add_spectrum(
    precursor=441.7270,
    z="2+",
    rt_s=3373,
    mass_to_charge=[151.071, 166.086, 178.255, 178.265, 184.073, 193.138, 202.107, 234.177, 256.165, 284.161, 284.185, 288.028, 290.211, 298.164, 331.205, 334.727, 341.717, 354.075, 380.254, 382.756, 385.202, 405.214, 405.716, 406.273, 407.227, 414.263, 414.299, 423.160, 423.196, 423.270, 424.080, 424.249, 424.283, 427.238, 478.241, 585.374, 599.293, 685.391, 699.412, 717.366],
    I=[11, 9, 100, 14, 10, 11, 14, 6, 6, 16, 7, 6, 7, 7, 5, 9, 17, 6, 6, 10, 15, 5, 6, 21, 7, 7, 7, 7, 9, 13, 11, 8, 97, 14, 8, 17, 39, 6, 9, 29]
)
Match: [Acetyl]-AGLGHPAAF (99%)
Elemental formula: C41H59N11O11
Monoisotopic mass: 881.4396 Da
Error: -0.1 ppm
Explained intensity: 21%
Cleavages seen: 4 of 8
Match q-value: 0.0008
From protein: N(G),N(G)-dimethylarginine dimethylaminohydrolase 1 (DDAH1, O94760)
Position in protein: 2-10
Order not fixed by the main ion series: G2-L3, G4-H5, P6-A8
Peak annotations: 166.086 [y1+]; 256.165 [a3+]; 284.161 [b3+]; 385.202 [y8++]; 405.214 [y4+]; 478.241 [b5+]; 599.293 [y6+]; 717.366 [b8+]

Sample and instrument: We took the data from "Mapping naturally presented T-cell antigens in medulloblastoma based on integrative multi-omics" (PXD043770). The specimen is from Homo sapiens. Conditions of this sample: material: brain tumor tissue; clinical group: medulloblastoma; extract: HLA class I immunoprecipitation (W6/32). No protease was added before measurement. Spectra from Orbitrap Fusion Lumos, fragmentation method CID.